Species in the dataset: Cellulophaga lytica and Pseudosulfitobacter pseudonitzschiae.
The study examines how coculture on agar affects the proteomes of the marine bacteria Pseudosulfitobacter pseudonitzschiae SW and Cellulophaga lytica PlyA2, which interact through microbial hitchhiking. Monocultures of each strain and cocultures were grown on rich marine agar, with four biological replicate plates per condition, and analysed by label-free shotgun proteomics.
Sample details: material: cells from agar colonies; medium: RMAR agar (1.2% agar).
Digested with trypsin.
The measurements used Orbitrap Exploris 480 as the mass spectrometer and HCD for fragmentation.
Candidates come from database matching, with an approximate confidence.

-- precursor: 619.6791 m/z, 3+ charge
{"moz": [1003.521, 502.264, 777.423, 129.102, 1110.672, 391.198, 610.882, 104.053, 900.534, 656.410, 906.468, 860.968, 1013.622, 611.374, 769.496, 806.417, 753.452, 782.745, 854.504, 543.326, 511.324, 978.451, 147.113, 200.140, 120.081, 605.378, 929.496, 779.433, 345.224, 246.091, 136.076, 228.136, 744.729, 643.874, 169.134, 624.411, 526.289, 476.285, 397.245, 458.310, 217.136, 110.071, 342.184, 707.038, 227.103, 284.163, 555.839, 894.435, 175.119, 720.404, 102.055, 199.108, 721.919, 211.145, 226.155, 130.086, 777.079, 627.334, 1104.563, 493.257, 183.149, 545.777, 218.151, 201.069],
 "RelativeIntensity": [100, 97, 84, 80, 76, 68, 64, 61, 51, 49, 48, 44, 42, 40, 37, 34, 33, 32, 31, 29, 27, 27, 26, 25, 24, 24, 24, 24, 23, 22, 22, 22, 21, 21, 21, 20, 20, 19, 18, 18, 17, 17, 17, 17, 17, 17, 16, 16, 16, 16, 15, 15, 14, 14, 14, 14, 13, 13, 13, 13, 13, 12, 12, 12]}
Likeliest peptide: KVPSVIETPEGDFIGIR
Confidence: 99%
Close rivals: none
Mods: none | Formula: C84H137N21O26 | Monoisotopic mass: 1856.0044 Da | Explained intensity: 39% | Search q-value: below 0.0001 | Source protein: Dihydrolipoamide acetyltransferase component of pyruvate dehydrogenase complex (Celly_0487, F0R9Z3) | Organism: Cellulophaga lytica | Residues the ladder does not order: K1-V5, G15-I16
Fragment assignments: 102.055 -> E immonium | 120.081 -> F immonium | 175.119 -> y1+ | 211.145 -> b2-NH3+ | 284.163 -> internal VPS | 345.224 -> y3+ | 397.245 -> internal PSVI | 458.310 -> y4+ | 476.285 -> b9++ | 493.257 -> y9-H2O++ | 502.264 -> y9++ | 511.324 -> b5+ | 526.289 -> internal PSVIE | 605.378 -> y5+ | 624.411 -> b6+ | 627.334 -> internal PSVIET | 720.404 -> y6+ | 753.452 -> b7+ | 777.423 -> y7+ | 806.417 -> y15-H2O++ | 854.504 -> b8+ | 906.468 -> y8+ | 1003.521 -> y9+ | 1104.563 -> y10+
Another precursor seems to contribute: KPLMILASLPR (2+), giving 226.155 -> b2+ | 543.326 -> y5+ | 656.410 -> y6+ | 769.496 -> y7+ | 900.534 -> y8+ | 1013.622 -> y9+ | 1110.672 -> y10+